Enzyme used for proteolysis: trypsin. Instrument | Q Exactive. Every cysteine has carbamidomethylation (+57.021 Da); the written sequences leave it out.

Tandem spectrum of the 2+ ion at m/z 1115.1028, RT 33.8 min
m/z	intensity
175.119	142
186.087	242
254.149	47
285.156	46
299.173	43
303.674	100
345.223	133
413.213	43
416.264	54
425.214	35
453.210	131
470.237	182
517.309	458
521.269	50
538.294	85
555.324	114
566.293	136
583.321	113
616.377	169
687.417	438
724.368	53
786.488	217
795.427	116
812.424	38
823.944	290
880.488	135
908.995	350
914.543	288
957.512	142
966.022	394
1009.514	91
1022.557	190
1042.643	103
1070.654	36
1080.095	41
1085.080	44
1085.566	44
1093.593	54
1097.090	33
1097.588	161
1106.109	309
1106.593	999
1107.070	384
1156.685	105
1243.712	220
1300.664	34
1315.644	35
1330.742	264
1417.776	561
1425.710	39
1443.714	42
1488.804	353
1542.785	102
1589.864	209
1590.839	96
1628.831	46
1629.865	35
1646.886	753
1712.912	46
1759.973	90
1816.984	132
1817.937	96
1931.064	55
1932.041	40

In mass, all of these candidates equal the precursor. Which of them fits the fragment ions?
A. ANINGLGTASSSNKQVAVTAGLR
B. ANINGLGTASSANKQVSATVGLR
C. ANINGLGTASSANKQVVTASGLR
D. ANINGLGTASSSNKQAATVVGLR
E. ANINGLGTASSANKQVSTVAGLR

Answer: A (ANINGLGTASSSNKQVAVTAGLR).

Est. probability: 0.99
Marked peaks: {"1106.59": "p-NH3++", "1646.89": "y17+", "1417.78": "y14+", "517.31": "y5+", "687.42": "y7+", "966.02": "y20++", "1488.80": "y15+", "909.00": "y19++", "1106.11": "p-H2O++", "823.94": "y17++", "914.54": "y9+", "1330.74": "y13+", "186.09": "b2+", "1243.71": "y12+", "786.49": "y8+", "1589.86": "y16+", "1022.56": "y21++", "470.24": "b5+", "616.38": "y6+", "175.12": "y1+", "957.51": "y20-NH3++", "566.29": "b6-NH3+", "880.49": "y18++", "345.22": "y3+", "1816.98": "y19+", "453.21": "b5-NH3+", "795.43": "y16++", "555.32": "a6+", "583.32": "b6+", "1156.69": "y11+", "1042.64": "y10+", "1542.79": "b16+", "1759.97": "y18+", "416.26": "y4+", "724.37": "b8-NH3+", "285.16": "internal ING", "1712.91": "b18+", "299.17": "b3+", "413.21": "b4+", "1443.71": "b15+", "1425.71": "b15-H2O+", "812.42": "b9+", "1315.64": "b14+", "1629.87": "y17-NH3+"}